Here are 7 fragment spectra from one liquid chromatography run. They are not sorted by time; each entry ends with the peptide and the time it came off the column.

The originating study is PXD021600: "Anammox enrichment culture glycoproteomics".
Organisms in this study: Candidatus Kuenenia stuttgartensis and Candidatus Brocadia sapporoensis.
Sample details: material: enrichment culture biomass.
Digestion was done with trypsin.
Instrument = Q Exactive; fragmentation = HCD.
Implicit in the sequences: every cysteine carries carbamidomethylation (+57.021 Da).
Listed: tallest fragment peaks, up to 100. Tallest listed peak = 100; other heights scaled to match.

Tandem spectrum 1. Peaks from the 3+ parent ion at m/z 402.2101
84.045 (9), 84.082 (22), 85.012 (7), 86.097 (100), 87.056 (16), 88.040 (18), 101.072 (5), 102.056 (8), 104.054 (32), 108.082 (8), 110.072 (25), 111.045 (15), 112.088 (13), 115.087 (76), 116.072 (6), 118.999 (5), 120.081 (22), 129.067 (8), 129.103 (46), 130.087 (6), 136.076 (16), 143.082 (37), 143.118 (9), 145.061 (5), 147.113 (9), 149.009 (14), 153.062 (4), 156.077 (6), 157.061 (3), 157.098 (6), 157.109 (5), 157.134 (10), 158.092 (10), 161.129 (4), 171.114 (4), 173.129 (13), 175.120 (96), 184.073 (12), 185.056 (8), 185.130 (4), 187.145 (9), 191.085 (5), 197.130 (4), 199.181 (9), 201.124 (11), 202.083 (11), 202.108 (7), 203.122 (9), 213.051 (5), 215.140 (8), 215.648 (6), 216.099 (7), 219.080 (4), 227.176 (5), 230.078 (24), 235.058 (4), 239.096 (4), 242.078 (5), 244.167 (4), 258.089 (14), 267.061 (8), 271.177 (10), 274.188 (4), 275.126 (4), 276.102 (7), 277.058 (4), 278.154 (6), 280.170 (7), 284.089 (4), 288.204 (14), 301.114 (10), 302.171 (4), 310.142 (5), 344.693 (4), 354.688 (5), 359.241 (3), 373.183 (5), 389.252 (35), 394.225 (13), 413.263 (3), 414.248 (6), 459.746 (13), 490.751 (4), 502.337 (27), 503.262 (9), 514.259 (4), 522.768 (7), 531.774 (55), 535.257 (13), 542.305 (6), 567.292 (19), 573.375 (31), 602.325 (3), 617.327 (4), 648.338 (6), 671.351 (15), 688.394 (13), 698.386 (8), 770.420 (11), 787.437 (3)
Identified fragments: [(175.120, "y1 +R"), (215.648, "y3++ +VR"), (280.170, "y4++ +E"), (344.693, "y5++ +E"), (787.437, "y6 +V"), (394.225, "y6++"), (459.746, "y7++ +M"), (503.262, "y8++ +S"), (531.774, "y9++ +G"), (567.292, "y10++ +A"), (143.082, "b2 +AA"), (157.109, "y1-H2O"), (158.092, "y1-NH3"), (413.263, "y3-NH3"), (542.305, "y4-NH3"), (671.351, "y5-NH3"), (770.420, "y6-NH3"), (522.768, "y9-H2O++"), (115.087, "a2"), (216.099, "internal-AGS"), (258.089, "internal-GSM-H2O"), (276.102, "internal-GSM"), (84.045, "Imm-E-H2O"), (102.056, "Imm-E"), (104.054, "Imm-M"), (112.088, "Imm-R-NH3")]
Best hit: AAGSMVEEVRR 99%
RT (min): 23.3

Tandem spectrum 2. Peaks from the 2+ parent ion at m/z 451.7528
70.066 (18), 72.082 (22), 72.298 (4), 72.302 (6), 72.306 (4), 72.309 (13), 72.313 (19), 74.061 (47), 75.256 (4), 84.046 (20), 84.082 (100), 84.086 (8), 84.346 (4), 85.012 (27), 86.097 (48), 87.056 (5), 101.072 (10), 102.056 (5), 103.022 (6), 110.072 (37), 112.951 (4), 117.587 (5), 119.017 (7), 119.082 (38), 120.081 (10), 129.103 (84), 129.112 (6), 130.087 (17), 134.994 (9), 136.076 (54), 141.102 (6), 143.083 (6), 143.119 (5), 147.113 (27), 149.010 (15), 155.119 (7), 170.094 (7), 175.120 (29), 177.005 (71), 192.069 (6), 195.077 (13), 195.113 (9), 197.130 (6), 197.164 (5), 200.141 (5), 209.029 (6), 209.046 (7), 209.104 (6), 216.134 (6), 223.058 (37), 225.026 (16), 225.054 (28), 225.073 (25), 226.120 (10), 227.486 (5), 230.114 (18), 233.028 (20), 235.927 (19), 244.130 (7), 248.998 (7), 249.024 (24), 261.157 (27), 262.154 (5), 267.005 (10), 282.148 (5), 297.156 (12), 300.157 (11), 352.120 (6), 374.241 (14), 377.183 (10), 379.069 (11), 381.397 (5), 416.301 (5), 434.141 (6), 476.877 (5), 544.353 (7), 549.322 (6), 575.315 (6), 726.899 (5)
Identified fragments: [(147.113, "y1 +K"), (261.157, "y2 +N"), (374.241, "y3 +I"), (544.353, "y5 +AV"), (230.114, "b2 +TQ"), (129.103, "y1-H2O"), (130.087, "y1-NH3"), (244.130, "y2-NH3"), (74.061, "a1"), (72.082, "Imm-V"), (84.046, "Imm-E-H2O"), (84.082, "Imm-K-NH3"), (86.097, "Imm-L/I"), (87.056, "Imm-N"), (101.072, "Imm-Q"), (102.056, "Imm-E")]
Best hit: TQEAVINK 95%
RT (min): 7.8

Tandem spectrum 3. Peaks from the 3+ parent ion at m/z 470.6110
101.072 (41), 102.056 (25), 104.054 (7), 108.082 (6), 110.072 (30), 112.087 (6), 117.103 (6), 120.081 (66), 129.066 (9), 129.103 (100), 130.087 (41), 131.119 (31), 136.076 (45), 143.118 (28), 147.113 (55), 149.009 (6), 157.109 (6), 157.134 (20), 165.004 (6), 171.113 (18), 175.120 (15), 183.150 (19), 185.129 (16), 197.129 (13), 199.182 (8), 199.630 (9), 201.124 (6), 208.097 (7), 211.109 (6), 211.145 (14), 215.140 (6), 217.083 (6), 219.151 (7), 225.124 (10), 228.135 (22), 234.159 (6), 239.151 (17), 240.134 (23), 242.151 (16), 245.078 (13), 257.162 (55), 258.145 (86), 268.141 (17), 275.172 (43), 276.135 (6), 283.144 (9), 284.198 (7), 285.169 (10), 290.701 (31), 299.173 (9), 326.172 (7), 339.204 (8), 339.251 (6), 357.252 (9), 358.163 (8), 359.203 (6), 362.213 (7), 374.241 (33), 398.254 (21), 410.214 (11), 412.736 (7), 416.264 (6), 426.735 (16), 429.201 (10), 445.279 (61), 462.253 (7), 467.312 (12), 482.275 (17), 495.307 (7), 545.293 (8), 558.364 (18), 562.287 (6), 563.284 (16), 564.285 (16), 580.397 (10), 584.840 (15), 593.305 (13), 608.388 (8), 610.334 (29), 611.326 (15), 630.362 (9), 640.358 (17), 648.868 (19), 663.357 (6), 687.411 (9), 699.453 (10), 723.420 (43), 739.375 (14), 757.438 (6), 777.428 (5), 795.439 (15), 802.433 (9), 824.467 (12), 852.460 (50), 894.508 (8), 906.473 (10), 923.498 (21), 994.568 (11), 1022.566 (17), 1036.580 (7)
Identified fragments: [(147.113, "y1 +K"), (275.172, "y2 +Q"), (374.241, "y3 +V"), (445.279, "y4 +A"), (558.364, "y5 +L"), (687.411, "y6 +E"), (802.433, "y7 +D"), (584.840, "y10++ +RPI"), (648.868, "y11++ +Q"), (242.151, "b2 +LQ"), (398.254, "b3 +R"), (199.630, "b3++"), (495.307, "b4 +P"), (608.388, "b5 +I"), (723.420, "b6 +D"), (362.213, "b6++"), (852.460, "b7 +E"), (426.735, "b7++"), (1036.580, "b9 +LA"), (129.103, "y1-H2O"), (130.087, "y1-NH3"), (257.162, "y2-H2O"), (258.145, "y2-NH3"), (994.568, "y9-H2O"), (640.358, "y11-NH3++"), (225.124, "b2-NH3"), (239.151, "b4-H2O++"), (467.312, "a4"), (580.397, "a5"), (824.467, "a7"), (284.198, "internal-LAV"), (299.173, "internal-AVQ"), (326.172, "internal-PID"), (358.163, "internal-IDE"), (429.201, "internal-DELA"), (482.275, "internal-RPID"), (101.072, "Imm-Q"), (102.056, "Imm-E"), (112.087, "Imm-R-NH3")]
Best hit: LQRPIDELAVQK 99%
RT (min): 41.7

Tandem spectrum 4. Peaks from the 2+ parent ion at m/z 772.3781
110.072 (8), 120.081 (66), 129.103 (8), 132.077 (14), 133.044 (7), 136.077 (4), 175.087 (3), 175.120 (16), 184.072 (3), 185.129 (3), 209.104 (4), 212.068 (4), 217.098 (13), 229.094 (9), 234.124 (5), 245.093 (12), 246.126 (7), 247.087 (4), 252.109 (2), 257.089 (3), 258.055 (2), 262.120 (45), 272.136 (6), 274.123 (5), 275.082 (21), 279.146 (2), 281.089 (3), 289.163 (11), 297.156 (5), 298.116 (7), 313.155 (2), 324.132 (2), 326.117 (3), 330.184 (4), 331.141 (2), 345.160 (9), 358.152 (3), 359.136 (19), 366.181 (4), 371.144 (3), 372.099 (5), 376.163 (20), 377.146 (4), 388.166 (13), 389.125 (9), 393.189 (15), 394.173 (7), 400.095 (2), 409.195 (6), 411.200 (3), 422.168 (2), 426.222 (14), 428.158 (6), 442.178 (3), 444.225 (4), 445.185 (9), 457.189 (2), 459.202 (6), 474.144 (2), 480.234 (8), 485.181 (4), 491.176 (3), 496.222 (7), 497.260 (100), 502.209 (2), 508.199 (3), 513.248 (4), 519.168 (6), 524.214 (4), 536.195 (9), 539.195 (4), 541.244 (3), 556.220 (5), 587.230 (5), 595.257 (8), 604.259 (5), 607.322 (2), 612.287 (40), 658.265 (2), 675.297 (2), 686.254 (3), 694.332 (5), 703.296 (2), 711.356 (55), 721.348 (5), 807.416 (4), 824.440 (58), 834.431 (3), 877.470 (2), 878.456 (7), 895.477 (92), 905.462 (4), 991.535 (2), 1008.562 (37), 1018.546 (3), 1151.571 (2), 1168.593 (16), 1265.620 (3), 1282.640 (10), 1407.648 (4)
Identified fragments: [(175.120, "y1 +R"), (289.163, "y2 +N"), (426.222, "y3 +H"), (497.260, "y4 +A"), (612.287, "y5 +D"), (711.356, "y6 +V"), (824.440, "y7 +I"), (895.477, "y8 +A"), (1008.562, "y9 +L"), (1168.593, "y10 +C"), (1282.640, "y11 +N"), (262.120, "b2 +FN"), (376.163, "b3 +N"), (536.195, "b4 +C"), (272.136, "y2-NH3"), (409.195, "y3-NH3"), (480.234, "y4-NH3"), (595.257, "y5-NH3"), (694.332, "y6-NH3"), (807.416, "y7-NH3"), (877.470, "y8-H2O"), (878.456, "y8-NH3"), (991.535, "y9-NH3"), (1151.571, "y10-NH3"), (1265.620, "y11-NH3"), (245.093, "b2-NH3"), (358.152, "b3-H2O"), (359.136, "b3-NH3"), (519.168, "b4-NH3"), (703.296, "b6-NH3"), (234.124, "a2"), (508.199, "a4"), (185.129, "internal-LA"), (209.104, "internal-AH"), (229.094, "internal-NN"), (246.126, "internal-CL-CO"), (247.087, "internal-NC-CO"), (252.109, "internal-HN"), (274.123, "internal-CL"), (275.082, "internal-NC"), (324.132, "internal-DAH"), (345.160, "internal-CLA"), (388.166, "internal-NCL"), (389.125, "internal-NNC"), (459.202, "internal-NCLA"), (502.209, "internal-NNCL"), (110.072, "Imm-H"), (120.081, "Imm-F"), (133.044, "Imm-C(cam)")]
Best hit: FNNCLAIVDAHNR 99%
RT (min): 45.6

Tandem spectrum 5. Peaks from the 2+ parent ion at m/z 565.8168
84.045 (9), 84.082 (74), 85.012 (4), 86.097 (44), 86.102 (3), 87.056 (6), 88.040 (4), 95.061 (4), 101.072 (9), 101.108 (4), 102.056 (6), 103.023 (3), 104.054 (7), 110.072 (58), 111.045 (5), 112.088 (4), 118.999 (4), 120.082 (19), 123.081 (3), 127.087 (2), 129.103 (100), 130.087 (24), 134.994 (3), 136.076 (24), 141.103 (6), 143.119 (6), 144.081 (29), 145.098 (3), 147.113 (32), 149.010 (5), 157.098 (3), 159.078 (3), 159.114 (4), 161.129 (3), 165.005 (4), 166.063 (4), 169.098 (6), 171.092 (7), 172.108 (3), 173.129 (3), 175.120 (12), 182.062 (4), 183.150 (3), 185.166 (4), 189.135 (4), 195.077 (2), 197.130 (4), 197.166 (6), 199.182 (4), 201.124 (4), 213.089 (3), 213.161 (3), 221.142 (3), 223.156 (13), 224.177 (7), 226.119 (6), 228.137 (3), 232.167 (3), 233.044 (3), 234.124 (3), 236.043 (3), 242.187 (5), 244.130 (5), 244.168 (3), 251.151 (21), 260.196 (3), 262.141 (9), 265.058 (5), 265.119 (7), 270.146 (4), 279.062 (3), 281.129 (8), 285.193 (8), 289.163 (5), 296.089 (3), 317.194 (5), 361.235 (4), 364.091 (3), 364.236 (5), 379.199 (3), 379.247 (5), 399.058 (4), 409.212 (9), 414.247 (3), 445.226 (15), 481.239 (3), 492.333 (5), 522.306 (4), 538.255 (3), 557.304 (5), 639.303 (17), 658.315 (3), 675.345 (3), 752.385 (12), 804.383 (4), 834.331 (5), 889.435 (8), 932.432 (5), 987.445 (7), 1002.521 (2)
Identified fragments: [(147.113, "y1 +K"), (262.141, "y2 +D"), (409.212, "y3 +F"), (538.255, "y4 +E"), (639.303, "y5 +T"), (752.385, "y6 +I"), (889.435, "y7 +H"), (445.226, "y7++"), (1002.521, "y8 +L"), (242.187, "b2 +KL"), (379.247, "b3 +H"), (492.333, "b4 +I"), (129.103, "y1-H2O"), (130.087, "y1-NH3"), (244.130, "y2-H2O"), (224.177, "b2-H2O"), (361.235, "b3-H2O"), (101.108, "a1"), (557.304, "precursor-NH3++"), (364.236, "internal-LHI"), (481.239, "internal-HITE"), (84.045, "Imm-E-H2O"), (84.082, "Imm-K-NH3"), (86.097, "Imm-L/I"), (88.040, "Imm-D"), (102.056, "Imm-E"), (110.072, "Imm-H"), (120.082, "Imm-F")]
Best hit: KLHITEFDK 99%
RT (min): 25.4

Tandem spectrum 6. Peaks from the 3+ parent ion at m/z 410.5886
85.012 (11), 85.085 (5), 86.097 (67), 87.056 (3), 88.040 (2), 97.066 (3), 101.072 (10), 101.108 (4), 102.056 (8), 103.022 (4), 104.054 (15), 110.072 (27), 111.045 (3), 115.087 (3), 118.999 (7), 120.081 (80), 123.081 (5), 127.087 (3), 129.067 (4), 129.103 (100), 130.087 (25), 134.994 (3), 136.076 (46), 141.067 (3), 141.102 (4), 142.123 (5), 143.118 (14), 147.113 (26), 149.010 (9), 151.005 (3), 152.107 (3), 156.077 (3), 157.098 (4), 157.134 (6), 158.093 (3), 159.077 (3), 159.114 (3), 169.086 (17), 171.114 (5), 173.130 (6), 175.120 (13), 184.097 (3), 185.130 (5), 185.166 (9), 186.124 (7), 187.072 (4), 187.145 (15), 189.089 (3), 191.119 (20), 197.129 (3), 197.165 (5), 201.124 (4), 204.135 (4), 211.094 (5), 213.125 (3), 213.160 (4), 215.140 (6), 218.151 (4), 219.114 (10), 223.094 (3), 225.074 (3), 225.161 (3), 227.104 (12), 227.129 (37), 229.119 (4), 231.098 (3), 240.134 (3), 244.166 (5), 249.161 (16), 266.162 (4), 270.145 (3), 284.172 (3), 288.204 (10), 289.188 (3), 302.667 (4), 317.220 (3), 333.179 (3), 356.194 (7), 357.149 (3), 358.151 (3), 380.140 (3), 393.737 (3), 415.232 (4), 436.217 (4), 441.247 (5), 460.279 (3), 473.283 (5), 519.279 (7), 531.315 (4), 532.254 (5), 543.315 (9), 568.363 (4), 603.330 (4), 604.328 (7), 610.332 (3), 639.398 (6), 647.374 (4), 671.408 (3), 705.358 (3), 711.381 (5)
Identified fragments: [(147.113, "y1 +K"), (218.151, "y2 +A"), (289.188, "y3 +A"), (519.279, "y5 +TE"), (647.374, "y6 +K"), (129.103, "y1-H2O"), (130.087, "y1-NH3"), (201.124, "y2-NH3"), (225.161, "b2-NH3"), (101.108, "a1"), (86.097, "Imm-L/I"), (102.056, "Imm-E")]
Best hit: KLVEIKTEAAK 98%
RT (min): 16.4

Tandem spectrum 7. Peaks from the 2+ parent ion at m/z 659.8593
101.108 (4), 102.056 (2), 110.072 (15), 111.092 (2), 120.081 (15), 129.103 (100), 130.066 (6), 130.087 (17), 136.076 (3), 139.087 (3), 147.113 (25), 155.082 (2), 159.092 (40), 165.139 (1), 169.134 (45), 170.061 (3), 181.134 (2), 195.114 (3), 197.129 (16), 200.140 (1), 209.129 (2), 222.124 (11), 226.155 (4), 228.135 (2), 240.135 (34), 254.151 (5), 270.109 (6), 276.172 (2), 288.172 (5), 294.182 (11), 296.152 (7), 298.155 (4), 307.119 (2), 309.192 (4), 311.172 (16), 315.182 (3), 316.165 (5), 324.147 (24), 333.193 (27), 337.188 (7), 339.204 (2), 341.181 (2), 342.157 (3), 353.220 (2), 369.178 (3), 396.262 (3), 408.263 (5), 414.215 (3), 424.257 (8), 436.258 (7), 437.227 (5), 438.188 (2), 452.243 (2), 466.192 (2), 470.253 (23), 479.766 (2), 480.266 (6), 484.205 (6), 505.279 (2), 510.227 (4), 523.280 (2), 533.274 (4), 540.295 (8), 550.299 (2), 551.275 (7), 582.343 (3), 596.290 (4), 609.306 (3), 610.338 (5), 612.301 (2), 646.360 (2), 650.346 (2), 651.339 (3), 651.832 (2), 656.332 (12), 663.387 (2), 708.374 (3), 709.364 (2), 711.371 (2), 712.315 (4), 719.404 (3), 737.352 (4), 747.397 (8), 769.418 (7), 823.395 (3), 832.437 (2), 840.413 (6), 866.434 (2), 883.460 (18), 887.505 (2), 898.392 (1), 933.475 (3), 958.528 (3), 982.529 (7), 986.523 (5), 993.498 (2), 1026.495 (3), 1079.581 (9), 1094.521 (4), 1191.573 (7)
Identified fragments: [(147.113, "y1 +K"), (333.193, "y2 +W"), (470.253, "y3 +H"), (656.332, "y4 +W"), (769.418, "y5 +L"), (883.460, "y6 +N"), (982.529, "y7 +V"), (1079.581, "y8 +P"), (540.295, "y8++"), (240.135, "b2 +(pyro)-QK"), (337.188, "b3 +P"), (436.258, "b4 +V"), (550.299, "b5 +N"), (663.387, "b6 +L"), (986.523, "b8 +WH"), (129.103, "y1-H2O"), (130.087, "y1-NH3"), (315.182, "y2-H2O"), (316.165, "y2-NH3"), (452.243, "y3-H2O"), (866.434, "y6-NH3"), (222.124, "b2-H2O"), (533.274, "b5-NH3"), (646.360, "b6-NH3"), (832.437, "b7-NH3"), (309.192, "a3"), (408.263, "a4"), (958.528, "a8"), (651.339, "precursor-NH3++"), (311.172, "internal-PVN"), (414.215, "internal-NLW"), (424.257, "internal-PVNL"), (510.227, "internal-WHW"), (551.275, "internal-NLWH"), (610.338, "internal-PVNLW"), (747.397, "internal-PVNLWH"), (101.108, "Imm-K"), (110.072, "Imm-H"), (159.092, "Imm-W")]
Best hit: (pyro)-QKPVNLWHWK 99%
Likely also present: KPGDVDVEWFK, 2+, precursor 660.34. Ions: b2 226.155, y2 294.182, y3 480.266, y4 609.306, b6 612.301, y5 708.374, b7 711.371, y6 823.395, b8 840.413, b9 1026.495, y9 1094.521, y10 1191.573
RT (min): 62.1